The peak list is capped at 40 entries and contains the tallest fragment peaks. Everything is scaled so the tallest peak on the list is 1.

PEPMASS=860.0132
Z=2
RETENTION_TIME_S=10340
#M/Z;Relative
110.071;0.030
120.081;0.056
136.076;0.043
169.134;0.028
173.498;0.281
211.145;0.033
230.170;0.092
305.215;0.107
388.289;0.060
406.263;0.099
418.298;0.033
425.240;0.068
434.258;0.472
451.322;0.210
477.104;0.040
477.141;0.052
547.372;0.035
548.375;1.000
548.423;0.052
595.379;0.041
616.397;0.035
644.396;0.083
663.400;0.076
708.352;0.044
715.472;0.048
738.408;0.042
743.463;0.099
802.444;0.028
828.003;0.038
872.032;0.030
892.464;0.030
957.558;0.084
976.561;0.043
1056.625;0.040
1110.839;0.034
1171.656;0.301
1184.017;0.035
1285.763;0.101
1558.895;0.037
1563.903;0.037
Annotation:
y1 +K(tmtpro): 451.322
y2 +P: 548.375
y3 +D: 663.400
y6 +DVV: 976.561
y9 +PLV: 1285.763
b1 +(tmtpro)-E: 434.258
b3 +PL: 644.396
b4 +V: 743.463
b6 +DV: 957.558
b7 +V: 1056.625
b8 +D: 1171.656
a1: 406.263
a3: 616.397
a4: 715.472
int. PL: 211.145
int. PLVD: 425.240
whole tag: 305.215
Best match: (tmtpro)-EPLVDVVDPK(tmtpro)
Confidence: 0.99
Modified residues: a TMTpro tag on the N-terminus and a TMTpro tag on K10; Molecular formula: C66[13C]14H133N13[15N]4O23; Theoretical neutral mass: 1718.0111 Da; Precursor mass error: +0.4 ppm; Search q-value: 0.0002; Order not fixed by the main ion series: P2-L3, D5-V6

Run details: Species sampled: Mus musculus. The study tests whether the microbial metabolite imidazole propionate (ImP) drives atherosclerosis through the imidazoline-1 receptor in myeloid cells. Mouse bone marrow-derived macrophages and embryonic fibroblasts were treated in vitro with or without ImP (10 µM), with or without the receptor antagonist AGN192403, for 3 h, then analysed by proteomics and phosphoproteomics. Protease used: trypsin. Fragmentation: HCD; instrument: Orbitrap Fusion.